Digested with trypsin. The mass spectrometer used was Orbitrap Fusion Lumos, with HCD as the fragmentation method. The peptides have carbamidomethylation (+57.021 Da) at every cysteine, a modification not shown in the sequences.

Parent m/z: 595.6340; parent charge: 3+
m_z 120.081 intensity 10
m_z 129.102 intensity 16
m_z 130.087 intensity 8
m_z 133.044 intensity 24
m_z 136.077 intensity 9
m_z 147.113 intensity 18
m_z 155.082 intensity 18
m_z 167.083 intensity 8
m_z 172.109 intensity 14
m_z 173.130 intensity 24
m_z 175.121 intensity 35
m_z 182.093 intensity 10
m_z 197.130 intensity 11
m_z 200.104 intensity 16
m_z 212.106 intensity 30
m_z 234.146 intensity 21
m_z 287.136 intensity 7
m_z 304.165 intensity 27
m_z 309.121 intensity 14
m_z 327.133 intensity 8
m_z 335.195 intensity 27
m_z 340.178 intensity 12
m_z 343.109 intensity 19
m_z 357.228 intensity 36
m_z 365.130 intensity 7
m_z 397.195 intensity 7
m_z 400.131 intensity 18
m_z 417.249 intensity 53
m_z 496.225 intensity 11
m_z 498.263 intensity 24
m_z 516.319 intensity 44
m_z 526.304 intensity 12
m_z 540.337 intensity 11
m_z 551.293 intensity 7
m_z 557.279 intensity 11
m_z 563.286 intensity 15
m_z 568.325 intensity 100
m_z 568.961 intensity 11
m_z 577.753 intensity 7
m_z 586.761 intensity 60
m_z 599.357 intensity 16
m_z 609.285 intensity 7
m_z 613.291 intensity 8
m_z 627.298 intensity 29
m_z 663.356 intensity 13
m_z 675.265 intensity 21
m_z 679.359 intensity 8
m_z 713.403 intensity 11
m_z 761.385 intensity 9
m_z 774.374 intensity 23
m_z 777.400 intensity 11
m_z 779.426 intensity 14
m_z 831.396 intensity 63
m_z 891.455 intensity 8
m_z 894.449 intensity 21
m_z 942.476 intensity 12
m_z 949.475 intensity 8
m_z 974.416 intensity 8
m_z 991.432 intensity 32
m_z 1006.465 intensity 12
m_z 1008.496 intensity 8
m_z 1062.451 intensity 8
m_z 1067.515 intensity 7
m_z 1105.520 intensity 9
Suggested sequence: SLRPNPNDNNM(+15.99)VIER [99%]
Mods: oxidation on M11
Molecular formula: C72H121N25O26S
Bond coverage: 10 of 14
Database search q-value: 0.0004
Peak assignments: 568.325 -> b5, 417.249 -> y3, 516.319 -> y4, 357.228 -> b3, 175.121 -> y1, 304.165 -> y2, 173.130 -> a2, 894.449 -> b8, 599.357 -> y5-64, 779.426 -> b7, 663.356 -> y5, 1006.465 -> y8, 942.476 -> y8-64, 713.403 -> y6-64, 777.400 -> y6, 1105.520 -> b10-17, 1008.496 -> b9, 327.133 -> internal-PND, 609.285 -> y10(2+), 287.136 -> y2-17